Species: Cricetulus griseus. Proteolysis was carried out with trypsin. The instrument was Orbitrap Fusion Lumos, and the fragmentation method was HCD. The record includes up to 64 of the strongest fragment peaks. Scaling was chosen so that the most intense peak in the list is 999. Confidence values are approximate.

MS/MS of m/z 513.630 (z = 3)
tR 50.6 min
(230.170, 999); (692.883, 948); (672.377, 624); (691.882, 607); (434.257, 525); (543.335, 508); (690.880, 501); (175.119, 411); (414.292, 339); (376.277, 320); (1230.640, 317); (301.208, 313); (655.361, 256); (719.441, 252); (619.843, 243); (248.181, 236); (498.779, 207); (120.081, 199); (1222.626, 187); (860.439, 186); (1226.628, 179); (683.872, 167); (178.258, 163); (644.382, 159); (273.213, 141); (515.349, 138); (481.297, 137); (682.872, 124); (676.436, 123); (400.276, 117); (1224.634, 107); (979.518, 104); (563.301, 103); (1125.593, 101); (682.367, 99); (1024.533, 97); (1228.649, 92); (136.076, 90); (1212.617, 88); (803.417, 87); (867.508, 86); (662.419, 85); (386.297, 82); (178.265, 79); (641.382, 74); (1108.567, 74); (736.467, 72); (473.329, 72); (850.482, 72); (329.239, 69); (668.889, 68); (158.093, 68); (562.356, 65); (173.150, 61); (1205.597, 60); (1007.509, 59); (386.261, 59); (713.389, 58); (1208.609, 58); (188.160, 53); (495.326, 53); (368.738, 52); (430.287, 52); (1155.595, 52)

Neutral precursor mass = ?
The expression (m/z − 1.00728) × 3 evaluates to 1537.868 Da.

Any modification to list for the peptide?
Yes. Reportable: a TMT 6/10/11-plex tag on the N-terminus and a TMT 6/10/11-plex tag on K8.

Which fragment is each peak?
| m/z | ion |
|---|---|
| 175.12 | y1 |
| 736.47 | y4 |
| 368.74 | y4(2+) |
| 867.51 | y5 |
| 434.26 | y5(2+) |
| 498.78 | y6(2+) |
| 1125.59 | y7 |
| 563.30 | y7(2+) |
| 619.84 | y8(2+) |
| 301.21 | b1 |
| 414.29 | b2 |
| 543.34 | b3 |
| 672.38 | b4 |
| 803.42 | b5 |
| 860.44 | b6 |
| 1007.51 | b7 |
| 158.09 | y1-17 |
| 662.42 | y3-17 |
| 719.44 | y4-17 |
| 850.48 | y5-17 |
| 979.52 | y6-17 |
| 1108.57 | y7-17 |
| 273.21 | a1 |
| 386.30 | a2 |
| 644.38 | a4 |
| 562.36 | GFK(tmt) internal |
| 120.08 | imm(F) |
| 230.17 | intact tag |

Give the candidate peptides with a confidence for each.
1) (tmt)-AIEEMGFK(tmt)R	0.99

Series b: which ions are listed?
b1, b2, b3, b4, b5, b6 and b7.

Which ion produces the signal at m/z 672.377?
Ion: b4. m/z: 672.377. Corresponds to the first 4 residues (AIEE), charge 1+.

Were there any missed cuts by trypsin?
It contains 1, located after K8.

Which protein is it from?
ATP-dependent RNA helicase (Ddx18, A0A9J7JSD0), residues 180 to 188 (shared; other genes: 1).